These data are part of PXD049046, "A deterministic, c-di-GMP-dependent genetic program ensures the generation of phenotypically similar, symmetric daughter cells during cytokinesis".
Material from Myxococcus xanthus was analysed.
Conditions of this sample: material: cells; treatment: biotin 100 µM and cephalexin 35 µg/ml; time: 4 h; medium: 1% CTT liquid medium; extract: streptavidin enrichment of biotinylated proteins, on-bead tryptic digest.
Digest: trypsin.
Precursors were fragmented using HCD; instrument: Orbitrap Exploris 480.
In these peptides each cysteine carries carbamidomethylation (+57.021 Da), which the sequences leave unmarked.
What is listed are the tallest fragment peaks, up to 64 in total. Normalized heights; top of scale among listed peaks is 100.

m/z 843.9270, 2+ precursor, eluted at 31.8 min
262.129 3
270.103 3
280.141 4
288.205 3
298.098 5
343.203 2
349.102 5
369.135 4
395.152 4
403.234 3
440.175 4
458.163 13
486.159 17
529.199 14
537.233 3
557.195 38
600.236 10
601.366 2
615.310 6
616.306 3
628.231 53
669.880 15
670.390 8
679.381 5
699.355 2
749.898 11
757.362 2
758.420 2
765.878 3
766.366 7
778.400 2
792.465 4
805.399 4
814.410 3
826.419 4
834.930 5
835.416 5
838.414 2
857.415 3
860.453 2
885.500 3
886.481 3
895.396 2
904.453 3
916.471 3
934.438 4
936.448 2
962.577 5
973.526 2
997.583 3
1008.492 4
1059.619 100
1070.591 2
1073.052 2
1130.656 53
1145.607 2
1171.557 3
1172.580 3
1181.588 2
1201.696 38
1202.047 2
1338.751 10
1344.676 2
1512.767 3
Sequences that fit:
#1 GMCHAAPGIIYLLDR	secure
Precursor error: +0.8 ppm
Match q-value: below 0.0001
Neutral mass: 1685.839 Da
Residues the ladder does not order: G1-M2, G8-I9, D14-R15
Assignments:
262.129 3 n/a
270.103 3 int. CH-CO
280.141 4 int. HAA
288.205 3 n/a
298.098 5 int. CH
343.203 2 n/a
349.102 5 b3
369.135 4 int. CHA
395.152 4 n/a
403.234 3 y3
440.175 4 int. CHAA
458.163 13 a4
486.159 17 b4
529.199 14 a5
537.233 3 n/a
557.195 38 b5
600.236 10 a6
601.366 2 n/a
615.310 6 n/a
616.306 3 n/a
628.231 53 b6
669.880 15 y12²⁺
670.390 8 n/a
679.381 5 y5
699.355 2 b13²⁺
749.898 11 y13²⁺
757.362 2 n/a
758.420 2 n/a
765.878 3 n/a
766.366 7 n/a
778.400 2 n/a
792.465 4 y6
805.399 4 n/a
814.410 3 n/a
826.419 4 n/a
834.930 5 precursor-H2O²⁺
835.416 5 precursor-NH3²⁺
838.414 2 n/a
857.415 3 n/a
860.453 2 n/a
885.500 3 n/a
886.481 3 n/a
895.396 2 b9
904.453 3 n/a
916.471 3 n/a
934.438 4 n/a
936.448 2 n/a
962.577 5 y8
973.526 2 n/a
997.583 3 n/a
1008.492 4 b10
1059.619 100 y9
1070.591 2 n/a
1073.052 2 n/a
1130.656 53 y10
1145.607 2 n/a
1171.557 3 b11
1172.580 3 n/a
1181.588 2 n/a
1201.696 38 y11
1202.047 2 n/a
1338.751 10 y12
1344.676 2 n/a
1512.767 3 n/a